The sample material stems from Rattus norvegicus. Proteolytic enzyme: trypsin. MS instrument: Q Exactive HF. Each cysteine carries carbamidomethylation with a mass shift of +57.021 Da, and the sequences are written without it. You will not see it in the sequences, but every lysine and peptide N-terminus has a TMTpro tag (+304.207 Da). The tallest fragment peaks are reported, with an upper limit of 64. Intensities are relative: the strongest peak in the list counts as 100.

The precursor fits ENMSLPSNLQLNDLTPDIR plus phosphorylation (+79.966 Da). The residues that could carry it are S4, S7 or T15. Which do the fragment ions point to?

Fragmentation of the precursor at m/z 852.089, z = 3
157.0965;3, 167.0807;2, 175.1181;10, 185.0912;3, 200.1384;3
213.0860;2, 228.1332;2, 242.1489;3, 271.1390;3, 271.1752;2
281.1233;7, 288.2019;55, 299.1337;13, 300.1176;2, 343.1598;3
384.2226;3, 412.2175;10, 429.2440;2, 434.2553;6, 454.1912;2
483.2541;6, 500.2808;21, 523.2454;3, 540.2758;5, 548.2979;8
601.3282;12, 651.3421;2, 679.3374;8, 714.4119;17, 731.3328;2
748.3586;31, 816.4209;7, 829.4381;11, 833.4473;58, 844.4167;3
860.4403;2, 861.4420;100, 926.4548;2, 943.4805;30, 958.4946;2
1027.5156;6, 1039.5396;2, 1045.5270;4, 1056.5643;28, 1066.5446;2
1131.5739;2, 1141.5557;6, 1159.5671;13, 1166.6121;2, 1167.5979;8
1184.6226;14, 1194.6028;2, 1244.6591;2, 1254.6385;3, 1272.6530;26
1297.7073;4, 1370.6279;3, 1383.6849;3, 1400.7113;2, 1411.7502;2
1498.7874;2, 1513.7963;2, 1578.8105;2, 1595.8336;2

S4 is the modified position, so the peptide reads ENMS[+79.9663]LPSNLQLNDLTPDIR. Agreement with y13 at 1498.7874 and y14 at 1595.8336 is found for S4 but not for S7. y6 at 714.4119, y8 at 943.4805 and y9 at 1056.5643 will fit S4 but will not fit T15.

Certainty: confident, 99%
Ions assigned: 157.0965 int. PS-CO, 167.0807 int. PS-H2O, 175.1181 y1, 185.0912 int. PS, 200.1384 int. NL-CO, 213.0860 int. PD, 228.1332 int. NL, 242.1489 int. LQ, 271.1752 y2-NH3, 281.1233 int. PSN-H2O, 288.2019 y2, 299.1337 int. PSN, 343.1598 int. LND, 412.2175 int. LPSN, 434.2553 b1, 483.2541 y4-NH3, 500.2808 y4, 540.2758 int. PSNLQ, 548.2979 b2, 601.3282 y5, 651.3421 a3, 679.3374 b3, 714.4119 y6, 748.3586 b4-H3PO4, 829.4381 y7, 861.4420 b5-H3PO4, 926.4548 y8-NH3, 943.4805 y8, 958.4946 b6-H3PO4, 1039.5396 y9-NH3, 1045.5270 b7-H3PO4, 1056.5643 y9, 1159.5671 b8-H3PO4, 1166.6121 y10-H2O, 1167.5979 y10-NH3, 1184.6226 y10, 1272.6530 b9-H3PO4, 1297.7073 y11, 1370.6279 b9, 1400.7113 b10-H3PO4, 1411.7502 y12, 1498.7874 y13, 1513.7963 b11-H3PO4, 1578.8105 y14-NH3, 1595.8336 y14